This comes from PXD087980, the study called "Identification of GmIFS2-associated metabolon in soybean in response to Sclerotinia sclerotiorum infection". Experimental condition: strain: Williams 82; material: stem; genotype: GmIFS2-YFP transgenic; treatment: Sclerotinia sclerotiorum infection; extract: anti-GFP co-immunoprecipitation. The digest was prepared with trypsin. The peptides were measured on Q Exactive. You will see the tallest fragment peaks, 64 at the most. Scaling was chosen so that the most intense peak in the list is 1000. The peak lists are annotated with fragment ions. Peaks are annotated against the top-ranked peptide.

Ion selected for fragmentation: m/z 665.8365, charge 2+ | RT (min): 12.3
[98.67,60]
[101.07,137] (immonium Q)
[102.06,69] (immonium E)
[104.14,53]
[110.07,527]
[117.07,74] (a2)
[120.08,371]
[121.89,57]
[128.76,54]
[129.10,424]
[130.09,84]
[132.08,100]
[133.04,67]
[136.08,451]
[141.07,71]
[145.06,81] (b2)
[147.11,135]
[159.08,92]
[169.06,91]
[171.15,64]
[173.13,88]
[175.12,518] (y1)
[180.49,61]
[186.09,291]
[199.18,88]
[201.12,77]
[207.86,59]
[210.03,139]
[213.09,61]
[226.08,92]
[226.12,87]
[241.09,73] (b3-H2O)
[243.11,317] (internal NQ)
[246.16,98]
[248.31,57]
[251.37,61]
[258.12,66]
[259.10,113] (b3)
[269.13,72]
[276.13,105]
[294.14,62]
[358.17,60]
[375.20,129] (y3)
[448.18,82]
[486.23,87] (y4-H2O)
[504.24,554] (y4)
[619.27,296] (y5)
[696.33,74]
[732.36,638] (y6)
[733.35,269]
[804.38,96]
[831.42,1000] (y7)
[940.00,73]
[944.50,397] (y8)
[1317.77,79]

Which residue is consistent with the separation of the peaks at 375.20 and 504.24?
The difference is 129.04, which corresponds to glutamate (E), residue mass 129.04.

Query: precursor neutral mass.
1329.658 Da = 2 × (m/z − 1.00728).

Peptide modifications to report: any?
Nope.

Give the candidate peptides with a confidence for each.
GSNQLVLDEAER [99%]

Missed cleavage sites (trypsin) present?
None present.